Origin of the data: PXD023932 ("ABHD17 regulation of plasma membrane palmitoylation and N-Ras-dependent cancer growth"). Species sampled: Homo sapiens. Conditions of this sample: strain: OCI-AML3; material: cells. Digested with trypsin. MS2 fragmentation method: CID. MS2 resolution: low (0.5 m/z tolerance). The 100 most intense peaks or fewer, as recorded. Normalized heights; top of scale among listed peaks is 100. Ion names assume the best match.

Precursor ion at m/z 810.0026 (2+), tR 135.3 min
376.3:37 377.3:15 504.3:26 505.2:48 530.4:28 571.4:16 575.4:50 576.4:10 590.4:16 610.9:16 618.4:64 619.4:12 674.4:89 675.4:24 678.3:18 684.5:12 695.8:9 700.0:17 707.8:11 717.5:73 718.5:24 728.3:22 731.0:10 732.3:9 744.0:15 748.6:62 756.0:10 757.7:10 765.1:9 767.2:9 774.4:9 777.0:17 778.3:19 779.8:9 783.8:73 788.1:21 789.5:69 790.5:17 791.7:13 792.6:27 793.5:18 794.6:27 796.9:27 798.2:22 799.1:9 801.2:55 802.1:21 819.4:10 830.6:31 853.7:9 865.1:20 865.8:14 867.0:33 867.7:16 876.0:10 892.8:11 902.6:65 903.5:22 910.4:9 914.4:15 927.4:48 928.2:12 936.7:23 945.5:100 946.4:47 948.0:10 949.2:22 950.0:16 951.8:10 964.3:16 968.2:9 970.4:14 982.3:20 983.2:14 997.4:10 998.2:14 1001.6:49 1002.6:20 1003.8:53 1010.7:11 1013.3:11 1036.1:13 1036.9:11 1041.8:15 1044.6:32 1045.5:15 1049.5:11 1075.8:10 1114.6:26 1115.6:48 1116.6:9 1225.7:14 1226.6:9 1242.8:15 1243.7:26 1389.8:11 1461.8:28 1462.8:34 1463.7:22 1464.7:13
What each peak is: y1 +K[TMT6plex] = 376.3, y2 +Q = 504.3, y3 +A = 575.4, y4 +V = 674.4, y5 +D = 789.5, y6 +L = 902.6, y7 +V = 1001.6, y8 +L = 1114.6, y9 +Q = 1242.8, b1 +[TMT6plex]-F = 377.3, b2 +Q = 505.2, b3 +L = 618.4, b4 +V = 717.5, b5 +L = 830.6, b6 +D = 945.5, b7 +V = 1044.6, b8 +A = 1115.6, b9 +Q = 1243.7, a3 = 590.4, b9-H2O or y9-NH3 = 1225.7, prec-H2O^2 = 801.2, y3 iso1 = 576.4, b3 iso1 = 619.4, y4 iso1 = 675.4, b4 iso1 = 718.5, y5 iso1 = 790.5, y6 iso1 = 903.5, b6 iso1 = 946.4, y7 iso1 = 1002.6, b7 iso1 = 1045.5, b8 iso1 = 1116.6
Matches:
#1 [TMT6plex]-FQLVLDVAQK[TMT6plex]	very strong, 99%
Mods: a TMT 6/10/11-plex tag on the N-terminus and a TMT 6/10/11-plex tag on K10 | Calculated monoisotopic mass: 1617.9860 Da | Error: +2.9 ppm | Matched intensity: 48% | Cleavages seen: 9 of 9 | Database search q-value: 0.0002 | Source protein: GRAM domain-containing protein 4 (GRAMD4, Q6IC98) | Location: 299-308 | Species: Homo sapiens | Measured neutral mass: 1617.991 Da | Residues the ladder does not order: none